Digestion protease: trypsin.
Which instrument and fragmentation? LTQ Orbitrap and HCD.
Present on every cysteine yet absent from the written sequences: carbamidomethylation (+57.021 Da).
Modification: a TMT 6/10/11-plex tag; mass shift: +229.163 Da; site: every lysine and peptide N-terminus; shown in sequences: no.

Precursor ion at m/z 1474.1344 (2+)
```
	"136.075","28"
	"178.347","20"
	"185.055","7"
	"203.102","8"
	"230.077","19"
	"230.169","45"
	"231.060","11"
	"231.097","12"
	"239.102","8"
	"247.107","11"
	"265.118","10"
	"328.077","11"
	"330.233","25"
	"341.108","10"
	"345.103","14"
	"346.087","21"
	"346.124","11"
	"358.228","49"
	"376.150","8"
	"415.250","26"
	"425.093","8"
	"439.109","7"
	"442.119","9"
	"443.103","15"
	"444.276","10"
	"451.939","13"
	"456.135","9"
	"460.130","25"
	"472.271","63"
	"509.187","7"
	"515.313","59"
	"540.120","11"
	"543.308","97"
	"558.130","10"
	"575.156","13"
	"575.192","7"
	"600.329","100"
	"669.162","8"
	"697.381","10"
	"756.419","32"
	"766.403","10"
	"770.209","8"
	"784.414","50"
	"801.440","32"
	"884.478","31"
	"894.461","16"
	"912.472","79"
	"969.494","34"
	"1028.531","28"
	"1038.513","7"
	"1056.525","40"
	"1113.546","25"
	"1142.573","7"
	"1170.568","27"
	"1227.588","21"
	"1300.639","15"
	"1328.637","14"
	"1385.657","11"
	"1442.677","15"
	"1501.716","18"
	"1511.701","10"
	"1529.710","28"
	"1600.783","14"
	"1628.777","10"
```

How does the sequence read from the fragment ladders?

The precursor, m/z 1474.1344 with charge state 2+, has neutral mass 2946.254 Da.

b ions: N-terminus first, starting mass one proton (1.007):
b1 358.228: +357.221 = Q with the terminal +229.16
b2 415.250: +57.022 = G
b3 472.271: +57.021 = G
b4 543.308: +71.037 = A
b5 600.329: +57.021 = G
b6 697.381: +97.052 = P
b7 784.414: +87.033 = S
b8 912.472: +128.058 = Q
b9 969.494: +57.022 = G
b10 1056.525: +87.031 = S
b11 1113.546: +57.021 = G
b12 1170.568: +57.022 = G
b13 1227.588: +57.020 = G
b14 1328.637: +101.049 = T
b15 1385.657: +57.020 = G
b16 1442.677: +57.020 = G
b17 1529.710: +87.033 = S
b18 1628.777: +99.067 = V
Mass difference, last b ion to MH+ minus H2O: 1300.47 = a gap (residues unknown)

Result: QGGAGPSQGSGGGTGGSV[1300.47 Da], incomplete where a mass is shown.

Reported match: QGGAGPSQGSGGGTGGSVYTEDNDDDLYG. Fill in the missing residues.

YTEDNDDDLYG accounts for the 1300.47 gap (calc. 1300.473).
Its calculated mass is 2946.259 Da, and the precursor gives 2946.254.

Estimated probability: 99%
Matched peaks:
600.329: b5+
543.308: b4+
912.472: b8+
472.271: b3+
515.313: a4+
784.414: b7+
358.228: b1+
230.169: cleaved tag
1056.525: b10+
969.494: b9+
756.419: a7+
884.478: a8+
1529.710: b17+
1028.531: a10+
136.075: imm Y
1170.568: b12+
415.250: b2+
460.130: internal-DNDD
330.233: a1+
1113.546: b11+
346.087: internal-DDD
1227.588: b13+
230.077: internal-DN
1501.716: a17+
894.461: b8-H2O+
1300.639: a14+
1442.677: b16+
345.103: internal-DND
1328.637: b14+
1600.783: a18+
231.097: internal-TE
1385.657: b15+
231.060: internal-DD
247.107: internal-YT-H2O
346.124: internal-TED
1628.777: b18+
766.403: b7-H2O+
1511.701: b17-H2O+
697.381: b6+
265.118: internal-YT
444.276: a3+
239.102: y2+
203.102: internal-TE-CO
509.187: internal-YTED
1142.573: a12+
1038.513: b10-H2O+